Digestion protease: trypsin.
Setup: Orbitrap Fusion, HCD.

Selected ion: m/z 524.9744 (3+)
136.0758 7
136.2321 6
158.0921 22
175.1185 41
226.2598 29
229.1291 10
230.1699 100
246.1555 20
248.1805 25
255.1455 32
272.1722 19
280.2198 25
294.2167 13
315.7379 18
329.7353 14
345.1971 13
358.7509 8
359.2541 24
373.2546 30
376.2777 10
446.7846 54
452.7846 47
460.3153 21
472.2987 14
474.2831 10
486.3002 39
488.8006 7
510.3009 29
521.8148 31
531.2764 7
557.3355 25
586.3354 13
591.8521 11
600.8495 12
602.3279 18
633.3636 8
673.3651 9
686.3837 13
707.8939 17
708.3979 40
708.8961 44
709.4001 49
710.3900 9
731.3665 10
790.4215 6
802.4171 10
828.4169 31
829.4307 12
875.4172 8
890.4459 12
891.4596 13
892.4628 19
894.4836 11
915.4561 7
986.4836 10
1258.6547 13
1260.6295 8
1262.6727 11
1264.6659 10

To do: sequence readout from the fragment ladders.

Precursor m/z 524.9744, charge 3+, neutral mass 1571.901 Da.

y-ion ladder, read starting at the C-terminus, from H2O plus a proton (19.018):
y1 175.1185: +156.1007 = R
y2 272.1722: +97.0537 = P
y 602.3279: +330.1557 = a gap, not read here
y 731.3665: +129.0386 = E
y 828.4169: +97.0504 = P
y 915.4561: +87.0392 = S
y 986.4836: +71.0275 = A
Whole peptide (MH+) minus the last y ion: 586.43 = K(+229.16) with the terminal +229.16

Together the steps give [TMT6plex]-K[TMT6plex]ASPE{330.1557}PR, with each open stretch written as its mass.

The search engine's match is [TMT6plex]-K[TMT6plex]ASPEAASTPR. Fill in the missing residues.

The gap of 330.1557 is AAST, calculated 330.154.
The whole peptide comes to 1571.904 Da, against 1571.901 measured.

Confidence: near certain
Labelled peaks: 158.09 = y(1)-NH3; 175.12 = y(1); 230.17 = intact tag; 255.15 = y(2)-NH3; 272.17 = y(2); 294.22 = b(1) 2+; 329.74 = b(2) 2+; 373.25 = b(3) 2+; 486.30 = b(5) 2+; 521.81 = b(6) 2+; 557.34 = b(7) 2+; 591.85 = b(8)-H2O 2+; 600.85 = b(8) 2+; 602.33 = y(6); 731.37 = y(7); 828.42 = y(8); 915.46 = y(9); 986.48 = y(10)